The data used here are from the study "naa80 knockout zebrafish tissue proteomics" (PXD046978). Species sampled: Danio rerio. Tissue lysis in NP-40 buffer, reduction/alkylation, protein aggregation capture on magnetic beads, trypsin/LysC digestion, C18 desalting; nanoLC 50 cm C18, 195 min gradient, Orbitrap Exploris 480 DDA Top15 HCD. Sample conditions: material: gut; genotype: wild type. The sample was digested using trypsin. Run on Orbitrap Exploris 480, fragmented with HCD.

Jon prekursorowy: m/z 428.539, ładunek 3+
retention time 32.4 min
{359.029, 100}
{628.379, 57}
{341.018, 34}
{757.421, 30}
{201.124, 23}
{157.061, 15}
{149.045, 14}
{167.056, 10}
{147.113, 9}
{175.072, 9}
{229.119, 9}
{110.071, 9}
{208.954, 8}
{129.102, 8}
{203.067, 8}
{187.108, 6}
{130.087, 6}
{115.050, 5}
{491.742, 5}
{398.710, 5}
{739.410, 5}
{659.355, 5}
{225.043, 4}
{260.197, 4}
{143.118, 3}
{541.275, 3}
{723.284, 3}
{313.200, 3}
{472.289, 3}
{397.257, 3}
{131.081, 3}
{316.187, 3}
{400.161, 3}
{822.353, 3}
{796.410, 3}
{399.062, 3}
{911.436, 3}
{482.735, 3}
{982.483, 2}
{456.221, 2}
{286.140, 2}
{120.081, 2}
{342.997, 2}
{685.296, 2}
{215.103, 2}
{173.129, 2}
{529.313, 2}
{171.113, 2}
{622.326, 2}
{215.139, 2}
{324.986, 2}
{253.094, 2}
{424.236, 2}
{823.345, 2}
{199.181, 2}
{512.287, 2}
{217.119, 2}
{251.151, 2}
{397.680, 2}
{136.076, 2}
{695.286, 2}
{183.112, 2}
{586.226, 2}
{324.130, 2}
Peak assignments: y1+ at 147.113 | a2+ at 175.072 | imm. H at 110.071 | y1-H2O+ at 129.102 | b2+ at 203.067 | y1-NH3+ at 130.087 | y8++ at 491.742 | y6++ at 398.710 | y5+ at 659.355 | y2+ at 260.197 | y9++ at 541.275 | y3+ at 397.257 | y6+ at 796.410 | y7+ at 911.436 | y8-H2O++ at 482.735 | y8+ at 982.483 | y7++ at 456.221 | imm. F at 120.081 | y4+ at 512.287
Assignment: SDVADHFDHIK - 99%
Calculated monoisotopic mass: 1282.5942 Da; Share of listed intensity explained: 19%; Cleavages seen: 9 of 10; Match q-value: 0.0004; From protein: Dipeptidase (dpep1, F1QFU9); Observed mass: 1282.595 Da